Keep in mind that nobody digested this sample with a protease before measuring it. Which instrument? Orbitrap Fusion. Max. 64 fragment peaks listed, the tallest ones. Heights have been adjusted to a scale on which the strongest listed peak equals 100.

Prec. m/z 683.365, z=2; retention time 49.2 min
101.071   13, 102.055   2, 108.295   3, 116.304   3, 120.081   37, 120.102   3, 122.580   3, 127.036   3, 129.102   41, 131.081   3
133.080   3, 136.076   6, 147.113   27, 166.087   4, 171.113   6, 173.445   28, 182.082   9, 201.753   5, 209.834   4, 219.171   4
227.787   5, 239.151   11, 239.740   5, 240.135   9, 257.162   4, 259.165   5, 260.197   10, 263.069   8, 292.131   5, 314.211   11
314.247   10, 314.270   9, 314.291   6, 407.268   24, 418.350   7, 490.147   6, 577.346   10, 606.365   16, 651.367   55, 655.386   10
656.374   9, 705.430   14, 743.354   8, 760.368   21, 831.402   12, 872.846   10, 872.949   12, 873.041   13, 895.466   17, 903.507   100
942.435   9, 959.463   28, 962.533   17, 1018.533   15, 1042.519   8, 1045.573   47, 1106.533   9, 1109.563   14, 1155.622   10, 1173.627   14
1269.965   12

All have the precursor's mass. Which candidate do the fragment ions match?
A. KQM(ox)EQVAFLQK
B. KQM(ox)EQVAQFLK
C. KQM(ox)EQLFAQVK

B fits best. b and y ion matches: 8 for A, 12 for B and 5 for C.

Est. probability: 99%
Fragment assignments: 147.113 y1 | 260.197 y2 | 407.268 y3 | 606.365 y5 | 705.430 y6 | 962.533 y8 | 1109.563 y9 | 257.162 b2 | 760.368 b6 | 831.402 b7 | 959.463 b8 | 1106.533 b9 | 129.102 y1-18 | 1045.573 y9-64 | 1173.627 y10-64 | 239.151 b2-18 | 240.135 b2-17 | 895.466 b8-64 | 942.435 b8-17 | 1155.622 b10-64 | 651.367 precursor-64^2 | 101.071 immonium Q | 102.055 immonium E | 120.081 immonium F